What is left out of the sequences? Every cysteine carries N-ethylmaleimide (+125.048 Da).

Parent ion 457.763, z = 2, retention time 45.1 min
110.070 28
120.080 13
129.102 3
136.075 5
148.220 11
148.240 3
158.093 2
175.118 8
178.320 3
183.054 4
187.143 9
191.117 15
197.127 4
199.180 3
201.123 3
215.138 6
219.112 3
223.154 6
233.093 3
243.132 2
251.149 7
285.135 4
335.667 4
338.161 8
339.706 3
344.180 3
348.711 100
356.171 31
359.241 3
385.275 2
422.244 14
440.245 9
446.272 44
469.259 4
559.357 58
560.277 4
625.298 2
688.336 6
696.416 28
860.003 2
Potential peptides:
1. AFHLSLAR [99%]
Modified residues: none | Chemical formula: C42H67N13O10 | Bonds covered: 6 of 7 | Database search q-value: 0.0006 | Measured neutral mass: 913.511 Da | Order taken from the database: L6-A7
Assigned peaks: {"y6^2+": 348.711, "y5": 559.357, "y4": 446.272, "b3": 356.171, "imm(H)": 110.070, "y6": 696.416, "a2": 191.117, "y7^2+": 422.244, "imm(F)": 120.080, "y1": 175.118, "b3-18": 338.161, "HL internal": 251.149, "HL-28 internal": 223.154, "FH internal": 285.135, "b4": 469.259, "y6-18^2+": 339.706, "LS internal": 201.123, "y3": 359.241, "b2": 219.112, "y1-17": 158.093}

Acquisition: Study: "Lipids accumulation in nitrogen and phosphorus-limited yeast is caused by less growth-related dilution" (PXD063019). Species in the dataset: Yarrowia lipolytica and Rhodotorula toruloides. Recorded for this sample: strain: IFO0880; material: cells; method: label-free data-dependent acquisition, Orbitrap Fusion Lumos. The digest was prepared with trypsin. Acquired with HCD fragmentation.